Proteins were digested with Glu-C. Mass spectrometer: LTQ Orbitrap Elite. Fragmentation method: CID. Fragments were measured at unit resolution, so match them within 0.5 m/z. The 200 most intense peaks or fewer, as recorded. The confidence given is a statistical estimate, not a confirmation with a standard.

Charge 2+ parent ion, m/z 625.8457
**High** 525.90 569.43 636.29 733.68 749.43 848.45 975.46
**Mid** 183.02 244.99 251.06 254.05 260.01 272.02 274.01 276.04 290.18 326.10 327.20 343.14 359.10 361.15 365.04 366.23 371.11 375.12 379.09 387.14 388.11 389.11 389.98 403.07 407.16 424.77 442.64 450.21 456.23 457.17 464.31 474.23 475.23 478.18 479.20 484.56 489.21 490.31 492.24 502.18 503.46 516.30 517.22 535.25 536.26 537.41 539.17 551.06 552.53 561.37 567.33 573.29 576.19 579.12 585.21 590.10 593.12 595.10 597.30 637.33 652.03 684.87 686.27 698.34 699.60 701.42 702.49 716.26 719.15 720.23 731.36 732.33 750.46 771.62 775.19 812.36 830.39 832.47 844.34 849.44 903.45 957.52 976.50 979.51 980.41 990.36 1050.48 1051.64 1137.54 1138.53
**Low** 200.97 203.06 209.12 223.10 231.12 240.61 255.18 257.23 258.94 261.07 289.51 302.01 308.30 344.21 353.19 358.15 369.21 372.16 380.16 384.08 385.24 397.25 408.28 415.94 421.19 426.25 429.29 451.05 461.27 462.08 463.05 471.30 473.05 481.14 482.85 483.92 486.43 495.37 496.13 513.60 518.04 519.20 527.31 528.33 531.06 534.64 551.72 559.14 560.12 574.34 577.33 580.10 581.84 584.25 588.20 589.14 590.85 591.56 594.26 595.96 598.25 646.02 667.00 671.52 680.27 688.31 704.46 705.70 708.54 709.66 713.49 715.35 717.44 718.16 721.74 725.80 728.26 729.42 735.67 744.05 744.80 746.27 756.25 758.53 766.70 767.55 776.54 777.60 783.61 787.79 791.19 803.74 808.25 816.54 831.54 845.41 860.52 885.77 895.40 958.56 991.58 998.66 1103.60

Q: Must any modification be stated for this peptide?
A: No, there is none to report.

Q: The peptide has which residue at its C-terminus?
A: Glutamate, E.

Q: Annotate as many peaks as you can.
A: b(3)-H2O (254.05) | b(3) (272.02) | y(2) (276.04) | y(3)-H2O (389.11) | y(3)-H2O+i (389.98) | b(4) (403.07) | y(3) (407.16) | y(3)+i (408.28) | y(7)^2 (424.77) | a(5) (474.23) | b(5) (502.18) | y(4)-H2O (517.22) | y(4)-H2O+i (518.04) | y(9)^2 (525.90) | y(4) (535.25) | y(4)+i (536.26) | y(10)^2 (569.43) | b(6)-H2O (597.30) | y(5) (636.29) | y(5)+i (637.33) | b(7)-H2O (698.34) | y(6)-H2O (731.36) | y(6) (749.43) | y(6)+i (750.46) | y(7)-H2O (830.39) | y(7)-H2O+i (831.54) | b(8) (844.34) | b(8)+i (845.41) | y(7) (848.45) | y(7)+i (849.44) | b(9)-H2O (957.52) | b(9) (975.46) | b(9)+i (976.50) | y(8) (979.51) | y(8)+i (980.41) | y(9) (1050.48) | y(9)+i (1051.64) | b(10) (1103.60) | y(10) (1137.54)

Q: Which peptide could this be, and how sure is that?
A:
1. ISAMVLTKMKE, probability 99%